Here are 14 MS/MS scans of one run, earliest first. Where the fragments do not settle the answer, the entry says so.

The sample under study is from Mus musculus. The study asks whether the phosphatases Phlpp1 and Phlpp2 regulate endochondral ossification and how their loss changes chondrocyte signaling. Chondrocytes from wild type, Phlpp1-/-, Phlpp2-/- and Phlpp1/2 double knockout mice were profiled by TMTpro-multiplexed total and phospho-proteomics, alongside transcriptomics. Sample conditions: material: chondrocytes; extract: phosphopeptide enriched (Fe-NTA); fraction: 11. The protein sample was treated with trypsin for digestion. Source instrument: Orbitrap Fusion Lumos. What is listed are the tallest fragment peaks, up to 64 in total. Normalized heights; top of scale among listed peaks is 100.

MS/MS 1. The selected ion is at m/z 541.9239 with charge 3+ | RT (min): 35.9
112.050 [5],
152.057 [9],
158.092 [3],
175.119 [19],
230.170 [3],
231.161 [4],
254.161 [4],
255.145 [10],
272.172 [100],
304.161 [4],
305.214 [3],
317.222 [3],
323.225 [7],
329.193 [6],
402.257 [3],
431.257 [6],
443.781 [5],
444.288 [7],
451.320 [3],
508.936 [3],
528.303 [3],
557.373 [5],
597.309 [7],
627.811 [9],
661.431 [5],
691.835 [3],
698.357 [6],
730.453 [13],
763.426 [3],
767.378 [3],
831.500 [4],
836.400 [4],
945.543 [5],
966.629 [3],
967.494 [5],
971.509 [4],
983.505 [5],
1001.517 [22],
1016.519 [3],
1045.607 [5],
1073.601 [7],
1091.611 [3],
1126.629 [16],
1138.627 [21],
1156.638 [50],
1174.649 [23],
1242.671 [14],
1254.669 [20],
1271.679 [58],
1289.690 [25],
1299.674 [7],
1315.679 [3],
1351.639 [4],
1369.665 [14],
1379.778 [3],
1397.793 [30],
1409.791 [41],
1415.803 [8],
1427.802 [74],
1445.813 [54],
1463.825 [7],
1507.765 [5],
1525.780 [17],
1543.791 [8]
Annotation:
158.092  y1-NH3
175.119  y1
231.161  b1^2
254.161  y2-H2O
255.145  y2-NH3
272.172  y2
305.214  cleaved tag
557.373  b2-NH3
597.309  y6-H3PO4
627.811  b9-H3PO4^2
661.431  b3
698.357  y7-H3PO4
730.453  b4-H3PO4
831.500  b5-H3PO4
945.543  b7-H3PO4
1073.601  b8-H3PO4
Putative peptide: [TMTpro]-RLSS[Phospho]TGGQT[Phospho]PR
ID confidence: 0.95
PTMs: a TMTpro tag on the N-terminus, phosphorylation on S4 and phosphorylation on T9 | Calculated mass: 1622.7503 Da | Error: -0.3 ppm | From protein: Protein IWS1 homolog (Iws1, Q8C1D8) | Taxon: Mus musculus

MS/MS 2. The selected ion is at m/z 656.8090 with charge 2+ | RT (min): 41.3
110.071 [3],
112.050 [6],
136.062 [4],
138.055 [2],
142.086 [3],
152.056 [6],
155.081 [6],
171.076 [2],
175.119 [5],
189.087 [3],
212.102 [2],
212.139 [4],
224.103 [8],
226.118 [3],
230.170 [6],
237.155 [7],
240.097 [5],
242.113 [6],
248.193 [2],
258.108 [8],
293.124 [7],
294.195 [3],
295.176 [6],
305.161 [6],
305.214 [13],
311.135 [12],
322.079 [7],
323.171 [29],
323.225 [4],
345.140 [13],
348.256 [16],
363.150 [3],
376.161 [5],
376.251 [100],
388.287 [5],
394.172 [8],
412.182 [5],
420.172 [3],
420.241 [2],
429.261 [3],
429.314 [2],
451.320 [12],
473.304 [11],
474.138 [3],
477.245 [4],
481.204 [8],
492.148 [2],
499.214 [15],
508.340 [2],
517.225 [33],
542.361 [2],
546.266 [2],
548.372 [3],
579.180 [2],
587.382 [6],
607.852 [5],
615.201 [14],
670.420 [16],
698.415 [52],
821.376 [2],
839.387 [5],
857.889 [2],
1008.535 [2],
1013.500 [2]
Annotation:
155.081  internal-PG
189.087  y2-H2O
224.103  internal-PGS-H2O
226.118  internal-PQ
242.113  internal-PGS
305.214  cleaved tag
323.171  internal-PPQ
348.256  a1
363.150  y4-H3PO4
376.251  b1
420.172  y5-H3PO4
473.304  b2
477.245  internal-PPQPG
517.225  y6-H3PO4
542.361  a3
615.201  y6
670.420  a4
698.415  b4
839.387  y9-H3PO4
1008.535  b8-H3PO4
Putative peptide: [TMTpro]-APPQPGSS[Phospho]TS
ID confidence: 0.30
Not ruled out: [TMTpro]-APPQPGSSTS[Phospho] 0.30; [TMTpro]-APPQPGS[Phospho]STS 0.20; [TMTpro]-APPQPGSST[Phospho]S 0.15
Too few site-determining ions to place the modification firmly.
From protein: ATP-dependent RNA helicase DDX24 (Ddx24, Q9ESV0) | Taxon: Mus musculus

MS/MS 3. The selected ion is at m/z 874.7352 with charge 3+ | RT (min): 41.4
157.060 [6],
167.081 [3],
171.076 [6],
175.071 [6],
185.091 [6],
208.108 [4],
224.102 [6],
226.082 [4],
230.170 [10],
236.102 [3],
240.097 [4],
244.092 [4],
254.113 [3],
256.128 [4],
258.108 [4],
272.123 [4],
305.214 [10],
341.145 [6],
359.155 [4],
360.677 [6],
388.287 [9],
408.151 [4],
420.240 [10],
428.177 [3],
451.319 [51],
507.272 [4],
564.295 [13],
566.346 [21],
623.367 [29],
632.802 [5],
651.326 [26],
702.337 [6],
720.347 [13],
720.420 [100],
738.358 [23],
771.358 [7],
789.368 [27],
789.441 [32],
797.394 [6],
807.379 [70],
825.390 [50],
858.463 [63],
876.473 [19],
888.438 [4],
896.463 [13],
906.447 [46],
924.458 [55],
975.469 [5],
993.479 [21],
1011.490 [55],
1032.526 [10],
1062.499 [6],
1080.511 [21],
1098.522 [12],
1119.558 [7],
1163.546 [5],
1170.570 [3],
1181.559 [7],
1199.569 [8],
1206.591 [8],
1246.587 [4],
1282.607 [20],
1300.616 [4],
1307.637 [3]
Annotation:
157.060  internal-SS-H2O
175.071  internal-SS
305.214  cleaved tag
420.240  b1
451.319  y1
507.272  b2
564.295  b3
566.346  y2
623.367  y3
651.326  b4
720.347  b5-H2O
720.420  y4
738.358  b5
789.441  y5-H3PO4
797.394  a6
807.379  b6-H2O
825.390  b6
876.473  y6-H3PO4
896.463  a7
906.447  b7-H2O
924.458  b7
993.479  b8-H2O
1011.490  b8
1080.511  b9-H2O
1098.522  b9
1181.559  b10-H2O
1199.569  b10
1282.607  b11-H2O
1300.616  b11
Putative peptide: [TMTpro]-DSGSSSVSSTTSSSSSS[Phospho]PGDK[TMTpro]
ID confidence: 0.95
PTMs: a TMTpro tag on the N-terminus, phosphorylation on S17 and a TMTpro tag on K21 | Calculated mass: 2621.1838 Da | Error: -0.0 ppm | From protein: Zinc finger protein 703 (Znf703, P0CL69) | Taxon: Mus musculus

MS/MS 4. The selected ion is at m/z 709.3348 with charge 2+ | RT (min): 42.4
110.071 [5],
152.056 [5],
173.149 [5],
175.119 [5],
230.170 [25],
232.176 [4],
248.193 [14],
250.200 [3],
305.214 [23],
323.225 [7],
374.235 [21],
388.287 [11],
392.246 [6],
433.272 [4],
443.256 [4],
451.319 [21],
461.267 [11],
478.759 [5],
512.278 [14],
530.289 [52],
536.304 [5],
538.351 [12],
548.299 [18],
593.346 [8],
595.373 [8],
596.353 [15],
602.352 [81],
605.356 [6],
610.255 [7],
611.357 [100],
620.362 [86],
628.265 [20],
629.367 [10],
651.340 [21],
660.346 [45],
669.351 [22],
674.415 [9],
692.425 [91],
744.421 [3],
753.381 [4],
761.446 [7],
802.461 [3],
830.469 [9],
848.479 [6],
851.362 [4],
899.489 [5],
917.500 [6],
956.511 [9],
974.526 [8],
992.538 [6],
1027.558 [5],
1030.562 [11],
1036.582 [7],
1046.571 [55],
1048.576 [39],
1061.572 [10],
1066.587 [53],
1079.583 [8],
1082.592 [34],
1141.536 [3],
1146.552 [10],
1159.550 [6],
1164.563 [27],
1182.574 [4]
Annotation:
305.214  cleaved tag
451.319  y1
461.267  b2-H3PO4
538.351  y2
595.373  y3
628.265  b3-H3PO4
660.346  precursor-H3PO4^2
674.415  y4-H2O
692.425  y4
761.446  y5-H3PO4
848.479  y6-H3PO4
Putative peptide: [TMTpro]-S[Phospho]SS[Phospho]PGSK[TMTpro]
ID confidence: 0.60
Not ruled out: [TMTpro]-SS[Phospho]S[Phospho]PGSK[TMTpro] 0.40
Too few site-determining ions to place the modification firmly.
From protein: Probable ATP-dependent RNA helicase DDX46 (Ddx46, Q569Z5) | Taxon: Mus musculus

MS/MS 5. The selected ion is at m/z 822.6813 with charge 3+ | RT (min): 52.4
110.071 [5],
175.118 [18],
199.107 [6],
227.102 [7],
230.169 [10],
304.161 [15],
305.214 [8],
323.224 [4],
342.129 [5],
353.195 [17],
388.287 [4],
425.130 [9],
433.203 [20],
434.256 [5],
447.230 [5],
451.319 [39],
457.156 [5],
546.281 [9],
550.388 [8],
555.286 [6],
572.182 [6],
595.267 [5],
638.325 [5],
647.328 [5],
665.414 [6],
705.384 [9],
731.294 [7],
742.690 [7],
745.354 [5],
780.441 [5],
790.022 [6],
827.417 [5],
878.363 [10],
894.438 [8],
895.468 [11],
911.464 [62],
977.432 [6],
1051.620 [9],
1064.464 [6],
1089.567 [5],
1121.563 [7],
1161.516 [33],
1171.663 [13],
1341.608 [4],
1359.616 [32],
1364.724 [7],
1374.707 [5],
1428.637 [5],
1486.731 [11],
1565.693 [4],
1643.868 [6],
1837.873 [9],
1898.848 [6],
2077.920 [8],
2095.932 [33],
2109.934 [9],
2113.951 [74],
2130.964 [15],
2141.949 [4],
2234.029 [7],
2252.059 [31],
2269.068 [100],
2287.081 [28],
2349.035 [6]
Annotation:
110.071  H immonium
175.118  y1
304.161  y2
305.214  cleaved tag
353.195  b3^2
433.203  y3
434.256  b1
555.286  b7-H3PO4^2
595.267  b7-H2O^2
647.328  b9-H3PO4^2
705.384  b3
731.294  y6-H3PO4
790.022  precursor-H3PO4^3
827.417  b12-H3PO4^2
878.363  y7-H3PO4
911.464  b5-H3PO4
977.432  y8-H3PO4
1064.464  y9-H3PO4
1161.516  y10-H3PO4
1359.616  y12-H3PO4
Putative peptide: [TMTpro]-ERDHS[Phospho]PTPSVFNS[Phospho]DEER
ID confidence: 0.99
PTMs: a TMTpro tag on the N-terminus, phosphorylation on S5 and phosphorylation on S13 | Calculated mass: 2465.0222 Da | Error: -0.1 ppm | From protein: Pre-mRNA 3'-end-processing factor FIP1 (Fip1l1, Q9D824) | Taxon: Mus musculus

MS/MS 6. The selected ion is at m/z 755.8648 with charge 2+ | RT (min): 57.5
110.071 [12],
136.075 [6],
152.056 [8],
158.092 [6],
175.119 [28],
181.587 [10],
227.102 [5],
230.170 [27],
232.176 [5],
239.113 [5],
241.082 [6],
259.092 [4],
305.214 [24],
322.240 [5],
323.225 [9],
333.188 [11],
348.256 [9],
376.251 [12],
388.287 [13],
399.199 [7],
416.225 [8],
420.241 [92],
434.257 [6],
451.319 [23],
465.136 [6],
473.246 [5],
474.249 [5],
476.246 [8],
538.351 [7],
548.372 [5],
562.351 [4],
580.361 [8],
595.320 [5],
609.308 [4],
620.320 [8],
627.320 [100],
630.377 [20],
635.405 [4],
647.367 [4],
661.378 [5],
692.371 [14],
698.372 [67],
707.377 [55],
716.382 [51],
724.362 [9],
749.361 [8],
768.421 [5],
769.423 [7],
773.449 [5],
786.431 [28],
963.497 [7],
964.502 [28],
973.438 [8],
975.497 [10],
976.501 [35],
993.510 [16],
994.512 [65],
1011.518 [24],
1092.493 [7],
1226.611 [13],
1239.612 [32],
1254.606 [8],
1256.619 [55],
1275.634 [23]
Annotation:
158.092  y1-NH3
175.119  y1
305.214  cleaved tag
399.199  y4-NH3
416.225  y4
420.241  b1
473.246  y5
609.308  y7-H2O
627.320  y7
630.377  b3
786.431  b5-H3PO4
993.510  y11-H3PO4
Putative peptide: [TMTpro]-DPLSS[Phospho]PGGPGSR
ID confidence: 0.98
PTMs: a TMTpro tag on the N-terminus and phosphorylation on S5 | Calculated mass: 1509.7149 Da | Error: +0.1 ppm | From protein: Echinoderm microtubule-associated protein-like 3 (Eml3, Q8VC03) | Taxon: Mus musculus

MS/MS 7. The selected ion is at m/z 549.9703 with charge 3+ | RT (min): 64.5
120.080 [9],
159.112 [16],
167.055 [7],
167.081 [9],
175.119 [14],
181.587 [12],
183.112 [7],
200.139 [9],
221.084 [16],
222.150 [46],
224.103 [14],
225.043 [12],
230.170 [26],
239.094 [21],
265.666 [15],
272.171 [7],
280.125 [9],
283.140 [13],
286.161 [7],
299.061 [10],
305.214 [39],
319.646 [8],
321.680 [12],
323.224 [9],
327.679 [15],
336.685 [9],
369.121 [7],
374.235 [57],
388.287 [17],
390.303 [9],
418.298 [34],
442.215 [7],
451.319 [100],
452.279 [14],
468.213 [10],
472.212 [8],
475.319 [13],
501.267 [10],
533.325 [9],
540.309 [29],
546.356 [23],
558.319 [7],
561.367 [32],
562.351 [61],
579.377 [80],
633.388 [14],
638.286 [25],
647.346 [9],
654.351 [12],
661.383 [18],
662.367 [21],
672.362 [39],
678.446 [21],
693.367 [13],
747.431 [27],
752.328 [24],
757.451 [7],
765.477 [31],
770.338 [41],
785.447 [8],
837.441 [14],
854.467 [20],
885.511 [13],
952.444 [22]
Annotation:
305.214  cleaved tag
374.235  y4-H2O^2
451.319  y1
472.212  b1
558.319  b3-H3PO4
561.367  y2-H2O
562.351  y2-NH3
579.377  y2
638.286  b3-H2O
672.362  b4-H3PO4
678.446  y3
752.328  b4-H2O
765.477  y4
770.338  b4
785.447  b5-H3PO4
952.444  b6-H2O
Putative peptide: [TMTpro]-S[Phospho]PSNISVQK[TMTpro]
ID confidence: 0.99
PTMs: a TMTpro tag on the N-terminus, phosphorylation on S1 and a TMTpro tag on K9 | Calculated mass: 1646.8890 Da | Error: +0.1 ppm | From protein: IQ domain-containing protein E (Iqce, Q6PCQ0) | Taxon: Mus musculus

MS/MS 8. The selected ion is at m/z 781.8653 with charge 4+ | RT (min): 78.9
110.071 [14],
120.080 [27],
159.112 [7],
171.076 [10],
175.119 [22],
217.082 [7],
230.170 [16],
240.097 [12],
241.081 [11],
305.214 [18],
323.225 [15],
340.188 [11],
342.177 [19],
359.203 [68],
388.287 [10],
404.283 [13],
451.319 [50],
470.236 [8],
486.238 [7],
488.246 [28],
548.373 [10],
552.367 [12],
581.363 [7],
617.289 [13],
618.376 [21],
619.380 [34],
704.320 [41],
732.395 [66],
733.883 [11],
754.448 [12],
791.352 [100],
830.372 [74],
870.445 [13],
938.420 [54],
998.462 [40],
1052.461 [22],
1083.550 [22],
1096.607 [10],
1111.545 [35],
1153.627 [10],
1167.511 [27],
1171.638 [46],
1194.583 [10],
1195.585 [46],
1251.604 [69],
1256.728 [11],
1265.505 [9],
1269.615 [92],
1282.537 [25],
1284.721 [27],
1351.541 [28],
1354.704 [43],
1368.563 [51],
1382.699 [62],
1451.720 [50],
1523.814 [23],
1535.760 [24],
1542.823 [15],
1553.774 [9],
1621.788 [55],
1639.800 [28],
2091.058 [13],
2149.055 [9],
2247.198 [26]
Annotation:
120.080  F immonium
175.119  y1
217.082  internal-SE
305.214  cleaved tag
342.177  y3-NH3
359.203  y3
470.236  y4-H2O
488.246  y4
617.289  y5
704.320  y6
732.395  b4-H3PO4
791.352  y7
830.372  b4
938.420  y8
998.462  b6
1052.461  y9
1083.550  a7
1111.545  b7
1171.638  b9-H3PO4
1194.583  b8-H2O
1251.604  b9-H2O
1269.615  b9
1284.721  b10-H3PO4
1351.541  y12-NH3
1354.704  a10
1368.563  y12
1382.699  b10
1451.720  b11-H2O
1639.800  b13-H2O
Putative peptide: [TMTpro]-RS[Phospho]SDPALTGLSTSVSDNNFSSEEPSR
ID confidence: 0.50
Not ruled out: [TMTpro]-RSS[Phospho]DPALTGLSTSVSDNNFSSEEPSR 0.50
Too few site-determining ions to place the modification firmly.
From protein: Partitioning defective 3 homolog (Pard3, Q99NH2) | Taxon: Mus musculus

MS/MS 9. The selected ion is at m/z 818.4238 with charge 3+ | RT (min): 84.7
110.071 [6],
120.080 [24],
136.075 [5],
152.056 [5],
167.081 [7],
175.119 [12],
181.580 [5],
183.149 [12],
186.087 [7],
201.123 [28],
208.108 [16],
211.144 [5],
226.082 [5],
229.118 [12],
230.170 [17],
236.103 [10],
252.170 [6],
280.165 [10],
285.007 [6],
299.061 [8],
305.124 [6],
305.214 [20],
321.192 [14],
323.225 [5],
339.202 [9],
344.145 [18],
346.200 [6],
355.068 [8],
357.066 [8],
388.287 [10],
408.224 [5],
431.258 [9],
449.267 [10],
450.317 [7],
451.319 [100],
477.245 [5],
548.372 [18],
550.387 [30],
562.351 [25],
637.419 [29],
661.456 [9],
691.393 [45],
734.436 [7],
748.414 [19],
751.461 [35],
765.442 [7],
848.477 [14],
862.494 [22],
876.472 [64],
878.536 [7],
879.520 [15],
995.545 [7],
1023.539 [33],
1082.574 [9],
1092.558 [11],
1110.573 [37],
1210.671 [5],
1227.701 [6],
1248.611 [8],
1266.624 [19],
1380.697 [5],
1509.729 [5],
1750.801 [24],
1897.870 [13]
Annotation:
120.080  F immonium
183.149  internal-PI-CO
186.087  internal-GQ
201.123  internal-SL
211.144  internal-PI
305.214  cleaved tag
339.202  internal-PIQ
431.258  b2-H2O
449.267  b2
451.319  y1
550.387  y2
562.351  b3
637.419  y3
691.393  b4
734.436  y4-NH3
748.414  b5
751.461  y4
848.477  a6
862.494  y5-NH3
876.472  b6
879.520  y5
995.545  a7
1023.539  b7
1082.574  a8
1092.558  b8-H2O
1110.573  b8
1266.624  b10-H3PO4
Putative peptide: [TMTpro]-GSLEGQFSSS[Phospho]PIQNSVK[TMTpro]
ID confidence: 0.90
Not ruled out: [TMTpro]-GSLEGQFSS[Phospho]SPIQNSVK[TMTpro] 0.05
Too few site-determining ions to place the modification firmly.
PTMs: a TMTpro tag on the N-terminus, phosphorylation on S10 and a TMTpro tag on K17 | Calculated mass: 2452.2496 Da | Error: -0.0 ppm | From protein: Protein aurora borealis (Bora, Q8BS90) | Taxon: Mus musculus

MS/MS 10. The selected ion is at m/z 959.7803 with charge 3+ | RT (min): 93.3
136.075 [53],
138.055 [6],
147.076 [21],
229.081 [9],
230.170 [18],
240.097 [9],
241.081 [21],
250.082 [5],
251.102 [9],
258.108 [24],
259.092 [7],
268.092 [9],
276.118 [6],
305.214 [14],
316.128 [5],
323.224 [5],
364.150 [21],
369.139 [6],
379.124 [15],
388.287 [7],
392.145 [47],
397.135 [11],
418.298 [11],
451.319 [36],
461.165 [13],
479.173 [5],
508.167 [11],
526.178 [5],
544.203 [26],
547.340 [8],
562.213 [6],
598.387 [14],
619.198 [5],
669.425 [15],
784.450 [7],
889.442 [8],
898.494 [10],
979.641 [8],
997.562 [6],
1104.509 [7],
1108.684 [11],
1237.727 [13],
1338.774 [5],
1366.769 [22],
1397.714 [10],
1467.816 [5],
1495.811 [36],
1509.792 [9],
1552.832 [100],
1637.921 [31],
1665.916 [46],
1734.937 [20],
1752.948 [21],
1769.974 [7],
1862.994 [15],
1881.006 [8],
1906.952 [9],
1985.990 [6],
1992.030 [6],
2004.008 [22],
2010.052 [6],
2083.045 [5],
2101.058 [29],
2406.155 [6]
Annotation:
136.075  Y immonium
229.081  b2
305.214  cleaved tag
364.150  a3
392.145  b3
451.319  y1
461.165  b4-H2O
479.173  b4
562.213  b5-H2O
598.387  y2
669.425  y3
784.450  y4
898.494  y5
997.562  y6
1509.792  y14
1906.952  y19-H3PO4
2004.008  y20-H3PO4
2101.058  y21-H3PO4
Putative peptide: [Acetyl]-ADYSTVPPPS[Phospho]SGSAGGGGGGVVNDAFK[TMTpro]
ID confidence: 0.25
Not ruled out: [Acetyl]-ADYST[Phospho]VPPPSSGSAGGGGGGVVNDAFK[TMTpro] 0.25; [Acetyl]-ADYSTVPPPSS[Phospho]GSAGGGGGGVVNDAFK[TMTpro] 0.20; [Acetyl]-ADYSTVPPPSSGS[Phospho]AGGGGGGVVNDAFK[TMTpro] 0.20
Too few site-determining ions to place the modification firmly.
From protein: Far upstream element-binding protein 1 (Fubp1, Q91WJ8) | Taxon: Mus musculus

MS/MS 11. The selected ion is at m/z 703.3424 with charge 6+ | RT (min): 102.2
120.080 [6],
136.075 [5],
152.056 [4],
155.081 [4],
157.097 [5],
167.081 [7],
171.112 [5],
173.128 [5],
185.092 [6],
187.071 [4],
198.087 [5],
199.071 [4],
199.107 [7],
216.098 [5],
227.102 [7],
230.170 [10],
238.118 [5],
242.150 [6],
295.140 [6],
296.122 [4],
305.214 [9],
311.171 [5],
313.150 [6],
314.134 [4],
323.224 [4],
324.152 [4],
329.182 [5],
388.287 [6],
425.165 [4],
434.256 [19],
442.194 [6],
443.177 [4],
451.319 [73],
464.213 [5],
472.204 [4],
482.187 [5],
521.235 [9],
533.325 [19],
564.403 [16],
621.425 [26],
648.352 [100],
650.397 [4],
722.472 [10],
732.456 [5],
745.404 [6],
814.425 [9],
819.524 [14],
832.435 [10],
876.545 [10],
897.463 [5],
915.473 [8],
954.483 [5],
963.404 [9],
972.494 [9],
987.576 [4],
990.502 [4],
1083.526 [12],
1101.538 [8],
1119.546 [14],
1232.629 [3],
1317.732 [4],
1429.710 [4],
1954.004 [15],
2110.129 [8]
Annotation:
155.081  internal-GP
157.097  internal-PS-CO
167.081  internal-PS-H2O
171.112  internal-GL
185.092  internal-PS
187.071  internal-GE
198.087  internal-SQ-H2O
199.107  internal-PT
216.098  internal-SQ
227.102  internal-PE
242.150  internal-LQ
295.140  internal-PSQ-H2O
296.122  internal-PES-H2O
305.214  cleaved tag
313.150  internal-PSQ
314.134  internal-PES
434.256  b1
442.194  internal-PSQE
443.177  internal-PESE
451.319  y1
472.204  internal-PSTGE
533.325  b2
564.403  y2
621.425  y3
648.352  b3
722.472  y4
745.404  b4
814.425  b5-H2O
819.524  y5
832.435  b5
876.545  y6
915.473  b6-H2O
972.494  b7-H2O
987.576  y7-H2O
990.502  b7
1101.538  b8-H2O
1119.546  b8
1232.629  b9
1317.732  y10
1429.710  b11-H3PO4
Putative peptide: [TMTpro]-EVDPSTGELQS[Phospho]LQMPESEGPSSLDPSQEGPTGLK[TMTpro]
ID confidence: 0.30
Not ruled out: [TMTpro]-EVDPSTGELQSLQMPES[Phospho]EGPSSLDPSQEGPTGLK[TMTpro] 0.20; [TMTpro]-EVDPSTGELQSLQMPESEGPS[Phospho]SLDPSQEGPTGLK[TMTpro] 0.20; [TMTpro]-EVDPSTGELQSLQMPESEGPSS[Phospho]LDPSQEGPTGLK[TMTpro] 0.20
Too few site-determining ions to place the modification firmly.
From protein: Sequestosome-1 (Sqstm1, Q64337) | Taxon: Mus musculus

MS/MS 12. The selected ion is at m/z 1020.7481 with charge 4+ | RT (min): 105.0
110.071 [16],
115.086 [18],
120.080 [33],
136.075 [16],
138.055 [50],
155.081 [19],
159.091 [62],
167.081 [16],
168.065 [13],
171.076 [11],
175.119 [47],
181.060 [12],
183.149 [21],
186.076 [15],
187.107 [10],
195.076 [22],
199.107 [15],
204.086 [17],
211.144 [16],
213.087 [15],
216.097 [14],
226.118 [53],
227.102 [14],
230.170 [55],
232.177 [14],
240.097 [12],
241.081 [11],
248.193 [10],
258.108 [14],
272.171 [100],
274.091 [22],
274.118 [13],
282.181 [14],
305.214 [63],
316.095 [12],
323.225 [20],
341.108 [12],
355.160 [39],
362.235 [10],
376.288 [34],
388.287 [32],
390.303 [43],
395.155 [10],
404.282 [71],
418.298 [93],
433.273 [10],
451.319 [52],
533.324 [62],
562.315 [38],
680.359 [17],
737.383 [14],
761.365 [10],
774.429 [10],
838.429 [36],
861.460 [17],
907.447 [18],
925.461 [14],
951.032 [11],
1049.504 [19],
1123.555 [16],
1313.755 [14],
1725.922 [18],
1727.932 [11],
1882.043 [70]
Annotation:
159.091  W immonium
175.119  y1
272.171  y2
305.214  cleaved tag
355.160  internal-PQE
376.288  a1
404.282  b1
533.324  b2
680.359  b3
737.383  b4
774.429  b5-CH4SO
838.429  b5
861.460  b6-CH4SO
907.447  b6-H2O
925.461  b6
1313.755  y9-H3PO4
1882.043  y14-H3PO4
Putative peptide: [TMTpro]-VEM[Oxidation]GTSSQNDVDMSWIPQETLNQINK[TMTpro]AS[Phospho]PR
ID confidence: 0.90
PTMs: a TMTpro tag on the N-terminus, oxidation on M3, a TMTpro tag on K26 and phosphorylation on S28 | Calculated mass: 4078.9626 Da | Error: +0.2 ppm | From protein: Translocon-associated protein subunit alpha (Ssr1, Q9CY50) | Taxon: Mus musculus

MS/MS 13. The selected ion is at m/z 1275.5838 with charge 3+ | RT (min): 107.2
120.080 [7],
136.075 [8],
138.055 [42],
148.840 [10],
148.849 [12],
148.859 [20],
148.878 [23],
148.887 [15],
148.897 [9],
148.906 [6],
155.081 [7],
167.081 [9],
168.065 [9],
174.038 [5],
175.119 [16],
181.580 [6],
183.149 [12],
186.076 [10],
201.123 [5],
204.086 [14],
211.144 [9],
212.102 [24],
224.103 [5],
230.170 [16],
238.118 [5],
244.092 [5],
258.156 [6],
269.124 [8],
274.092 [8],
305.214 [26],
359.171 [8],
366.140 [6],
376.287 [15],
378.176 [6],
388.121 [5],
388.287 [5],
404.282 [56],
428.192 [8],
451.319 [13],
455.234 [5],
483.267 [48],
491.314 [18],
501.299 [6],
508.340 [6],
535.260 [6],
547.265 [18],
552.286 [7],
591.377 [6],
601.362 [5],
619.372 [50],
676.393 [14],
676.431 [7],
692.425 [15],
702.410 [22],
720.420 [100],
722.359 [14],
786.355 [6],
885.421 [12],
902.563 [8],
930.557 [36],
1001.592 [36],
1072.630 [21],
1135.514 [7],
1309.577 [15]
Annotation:
120.080  F immonium
136.075  Y immonium
155.081  internal-GP
175.119  y1
183.149  internal-PI-CO
201.123  internal-SL
211.144  internal-PI
212.102  internal-PN
258.156  y2-CH4SO
269.124  internal-GPN
305.214  cleaved tag
359.171  internal-PNF
376.287  a1
404.282  b1
483.267  y5-CH4SO
491.314  b2
547.265  y5
591.377  a3
601.362  b3-H2O
619.372  b3
692.425  a4
702.410  b4-H2O
720.420  b4
902.563  a6
930.557  b6
1001.592  b7
1072.630  b8
Putative peptide: [TMTpro]-VSQTPIAAGTGPNFSLSDLESSSYYSM[Oxidation]S[Phospho]PGAM[Oxidation]R
ID confidence: 0.30
Not ruled out: [TMTpro]-VSQTPIAAGTGPNFSLSDLESSSY[Phospho]YSM[Oxidation]SPGAM[Oxidation]R 0.10; [TMTpro]-VSQTPIAAGTGPNFSLSDLESSSYYS[Phospho]M[Oxidation]SPGAM[Oxidation]R 0.10; [TMTpro]-VSQTPIAAGTGPNFSLSDLESSSYY[Phospho]SM[Oxidation]SPGAM[Oxidation]R 0.10
Too few site-determining ions to place the modification firmly.

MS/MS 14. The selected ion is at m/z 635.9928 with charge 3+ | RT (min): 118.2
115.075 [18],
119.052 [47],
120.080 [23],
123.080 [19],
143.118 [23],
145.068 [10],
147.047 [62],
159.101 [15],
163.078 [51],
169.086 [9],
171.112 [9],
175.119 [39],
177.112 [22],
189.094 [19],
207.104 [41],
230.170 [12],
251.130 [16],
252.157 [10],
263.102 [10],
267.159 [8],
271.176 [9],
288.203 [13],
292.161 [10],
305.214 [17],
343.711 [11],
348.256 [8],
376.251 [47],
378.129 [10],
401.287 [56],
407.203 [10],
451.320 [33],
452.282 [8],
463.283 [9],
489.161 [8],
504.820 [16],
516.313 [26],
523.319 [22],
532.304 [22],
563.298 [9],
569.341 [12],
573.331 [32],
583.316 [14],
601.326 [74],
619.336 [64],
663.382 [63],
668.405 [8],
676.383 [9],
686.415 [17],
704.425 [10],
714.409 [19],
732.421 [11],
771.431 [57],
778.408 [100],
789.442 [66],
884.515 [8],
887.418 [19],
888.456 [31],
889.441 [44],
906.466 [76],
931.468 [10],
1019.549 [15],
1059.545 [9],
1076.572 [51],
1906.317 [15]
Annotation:
120.080  F immonium
143.118  internal-LG-CO
171.112  internal-LG
175.119  y1
263.102  internal-DF
271.176  y2-NH3
288.203  y2
305.214  cleaved tag
348.256  a1
376.251  b1
378.129  internal-DFD
401.287  y3
463.283  b2
516.313  y4
532.304  b3-H3PO4
619.336  b4-H3PO4
663.382  y5
732.421  b5-H3PO4
778.408  y6
789.442  b6-H3PO4
887.418  b6
888.456  y7-H2O
889.441  y7-NH3
906.466  y7
1019.549  y8
1059.545  y9-NH3
1076.572  y9
Putative peptide: [TMTpro]-ASS[Phospho]SLGLQDFDLLR
ID confidence: 0.80
Not ruled out: [TMTpro]-ASSS[Phospho]LGLQDFDLLR 0.15
Too few site-determining ions to place the modification firmly.
From protein: Protein kinase C iota type (Prkci, Q62074) | Taxon: Mus musculus